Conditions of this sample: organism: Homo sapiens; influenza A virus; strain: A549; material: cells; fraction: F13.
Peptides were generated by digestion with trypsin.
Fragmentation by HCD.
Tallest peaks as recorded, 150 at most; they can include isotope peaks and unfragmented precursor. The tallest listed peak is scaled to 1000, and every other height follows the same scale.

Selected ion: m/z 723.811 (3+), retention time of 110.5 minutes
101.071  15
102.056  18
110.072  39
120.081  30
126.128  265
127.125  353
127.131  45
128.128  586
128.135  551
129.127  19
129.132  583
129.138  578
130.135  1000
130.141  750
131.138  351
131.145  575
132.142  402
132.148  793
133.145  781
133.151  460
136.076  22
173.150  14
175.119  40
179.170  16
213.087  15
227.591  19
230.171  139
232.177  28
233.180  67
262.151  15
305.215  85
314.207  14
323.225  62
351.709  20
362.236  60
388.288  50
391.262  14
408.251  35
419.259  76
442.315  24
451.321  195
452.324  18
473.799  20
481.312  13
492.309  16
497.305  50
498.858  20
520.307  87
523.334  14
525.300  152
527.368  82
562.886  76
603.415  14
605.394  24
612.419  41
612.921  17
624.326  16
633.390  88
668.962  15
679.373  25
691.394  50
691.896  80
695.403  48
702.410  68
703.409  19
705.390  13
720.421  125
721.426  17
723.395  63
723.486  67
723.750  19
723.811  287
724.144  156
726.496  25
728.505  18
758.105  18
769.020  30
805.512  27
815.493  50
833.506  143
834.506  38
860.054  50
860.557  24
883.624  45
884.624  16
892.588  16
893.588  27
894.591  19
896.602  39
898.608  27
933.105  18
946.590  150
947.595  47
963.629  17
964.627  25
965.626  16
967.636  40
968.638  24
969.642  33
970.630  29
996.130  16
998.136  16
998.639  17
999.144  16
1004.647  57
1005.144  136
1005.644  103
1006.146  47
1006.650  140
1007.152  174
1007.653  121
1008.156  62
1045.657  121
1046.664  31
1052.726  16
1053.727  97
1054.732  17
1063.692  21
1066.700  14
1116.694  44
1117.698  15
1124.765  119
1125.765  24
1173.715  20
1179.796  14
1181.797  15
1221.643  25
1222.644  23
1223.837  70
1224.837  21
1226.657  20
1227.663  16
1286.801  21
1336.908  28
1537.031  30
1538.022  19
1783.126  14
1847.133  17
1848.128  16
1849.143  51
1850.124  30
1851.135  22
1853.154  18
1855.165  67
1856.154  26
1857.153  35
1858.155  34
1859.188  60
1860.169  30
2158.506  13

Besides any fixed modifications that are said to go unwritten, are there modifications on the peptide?
The answer is yes: a TMTpro tag on the N-terminus, a TMTpro tag on K11 and a TMTpro tag on K12.

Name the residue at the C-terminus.
Lysine, written K.

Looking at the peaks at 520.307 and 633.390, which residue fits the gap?
The distance between the peaks is 113.083, which fits the residue mass of leucine or isoleucine (L/I), 113.084.

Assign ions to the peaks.
y1 (451.321), y2 (883.624), y2^2 (442.315), y3^2 (498.858), y4 (1053.727), y4^2 (527.368), y5 (1124.765), y5^2 (562.886), y6 (1223.837), y6^2 (612.419), y7 (1336.908), y7^2 (668.962), y9 (1537.031), y9^2 (769.020), b1 (419.259), b2 (520.307), b3 (633.390), b4 (720.421), b5 (833.506), b6 (946.590), b7 (1045.657), b8 (1116.694), b9 (1173.715), b10 (1286.801), b11^2 (860.054), b4-H2O (702.410), b5-H2O (815.493), a1 (391.262), a2 (492.309), a3 (605.394), a5 (805.512), prec^3 (723.811), internal ISL (314.207), internal GLK[TMTpro] (603.415), tag ion (305.215), reporter (126.128), reporter (127.125), reporter (127.131), reporter (128.128), reporter (128.135), reporter (129.127), reporter (129.132), reporter (129.138), reporter (130.135), reporter (130.141), reporter (131.138), reporter (131.145), reporter (132.142), reporter (132.148), reporter (133.145), reporter (133.151), y1+i (452.324), y6^2+i (612.921), b4-H2O+i (703.409), b4+i (721.426), prec^3+i (724.144), b5+i (834.506), b11^2+i (860.557), y2+i (884.624), b6+i (947.595), b7+i (1046.664), y4+i (1054.732), b8+i (1117.698), y5+i (1125.765), y6+i (1224.837), y9+i (1538.022)

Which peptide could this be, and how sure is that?
[TMTpro]-NTISLLVAGLK[TMTpro]K[TMTpro], probability 99%